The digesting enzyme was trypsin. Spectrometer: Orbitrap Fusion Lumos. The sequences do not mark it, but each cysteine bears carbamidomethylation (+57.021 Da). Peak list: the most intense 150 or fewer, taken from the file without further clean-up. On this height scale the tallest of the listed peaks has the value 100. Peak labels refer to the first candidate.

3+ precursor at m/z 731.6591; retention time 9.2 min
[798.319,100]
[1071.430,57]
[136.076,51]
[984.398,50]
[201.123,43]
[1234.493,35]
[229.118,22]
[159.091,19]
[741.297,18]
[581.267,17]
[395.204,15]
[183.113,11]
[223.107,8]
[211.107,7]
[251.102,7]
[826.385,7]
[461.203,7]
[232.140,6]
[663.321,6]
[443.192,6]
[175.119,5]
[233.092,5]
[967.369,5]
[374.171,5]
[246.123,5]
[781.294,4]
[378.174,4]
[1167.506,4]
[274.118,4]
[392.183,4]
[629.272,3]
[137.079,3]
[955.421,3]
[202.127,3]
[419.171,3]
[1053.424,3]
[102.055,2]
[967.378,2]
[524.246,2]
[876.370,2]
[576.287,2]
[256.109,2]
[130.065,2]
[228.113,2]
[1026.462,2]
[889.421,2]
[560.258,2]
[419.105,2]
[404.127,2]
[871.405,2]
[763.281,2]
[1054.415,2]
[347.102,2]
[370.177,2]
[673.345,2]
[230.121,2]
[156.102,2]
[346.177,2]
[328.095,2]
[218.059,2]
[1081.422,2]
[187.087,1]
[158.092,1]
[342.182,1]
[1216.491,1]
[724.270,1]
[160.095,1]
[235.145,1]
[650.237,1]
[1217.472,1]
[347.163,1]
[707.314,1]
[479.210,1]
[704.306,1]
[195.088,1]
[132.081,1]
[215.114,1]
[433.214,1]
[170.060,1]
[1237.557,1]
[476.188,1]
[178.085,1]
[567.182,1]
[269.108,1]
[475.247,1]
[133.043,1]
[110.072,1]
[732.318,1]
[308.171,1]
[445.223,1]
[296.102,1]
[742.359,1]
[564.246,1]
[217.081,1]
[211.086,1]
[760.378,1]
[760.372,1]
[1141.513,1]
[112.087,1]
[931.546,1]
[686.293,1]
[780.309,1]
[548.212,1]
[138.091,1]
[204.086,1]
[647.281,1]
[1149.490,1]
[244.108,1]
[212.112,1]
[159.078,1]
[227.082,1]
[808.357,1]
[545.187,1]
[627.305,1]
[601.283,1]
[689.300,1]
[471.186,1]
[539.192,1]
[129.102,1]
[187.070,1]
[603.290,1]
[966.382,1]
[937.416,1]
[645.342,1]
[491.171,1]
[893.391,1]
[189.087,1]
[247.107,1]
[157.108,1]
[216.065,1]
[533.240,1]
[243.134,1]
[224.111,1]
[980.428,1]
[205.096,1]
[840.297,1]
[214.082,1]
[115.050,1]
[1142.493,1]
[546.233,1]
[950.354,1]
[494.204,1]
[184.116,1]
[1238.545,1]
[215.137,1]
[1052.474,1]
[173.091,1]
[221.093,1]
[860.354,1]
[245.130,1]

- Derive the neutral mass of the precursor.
  2191.955 Da. Working: subtract the proton mass 1.00728 from the m/z, then multiply by 3.

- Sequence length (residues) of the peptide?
  Number of residues: 18.

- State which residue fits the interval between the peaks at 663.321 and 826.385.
  Observed difference: 163.064. Matching residue: tyrosine (Y). Residue mass: 163.063.

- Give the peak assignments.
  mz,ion
175.119,y1+ +R
576.287,y4+ +TWN
663.321,y5+ +S
826.385,y6+ +Y
955.421,y7+ +E
1026.462,y8+ +A
629.272,y15+++
195.088,b2+ +GH
308.171,b3+ +L
560.258,b5+ +HD
673.345,b6+ +L
760.372,b7+ +S
889.421,b8+ +E
1052.474,b9+ +Y
1167.506,b10+ +D
1238.545,b11+ +A
157.108,y1-H2O+
158.092,y1-NH3+
937.416,y7-H2O+
808.357,y13-H2O++
742.359,b7-H2O+
871.405,b8-H2O+
1149.490,b10-H2O+
645.342,a6+
102.055,immonium E
110.072,immonium H
112.087,immonium R-NH3
136.076,immonium Y
159.091,immonium W
137.079,immonium Y 13C
160.095,immonium W 13C

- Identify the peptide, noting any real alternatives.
  GHLHDLSEYDAEYSTWNR, 0.99
Probable second peptide in the scan: EVYSWGCGEYGR [z=2] - b2+ 229.118, y2+ 232.140, b3+ 392.183, y3+ 395.204, b4+ 479.210, y4+ 524.246, y5+ 581.267, y6+ 741.297, y7+ 798.319, y8+ 984.398, y9+ 1071.430, y10+ 1234.493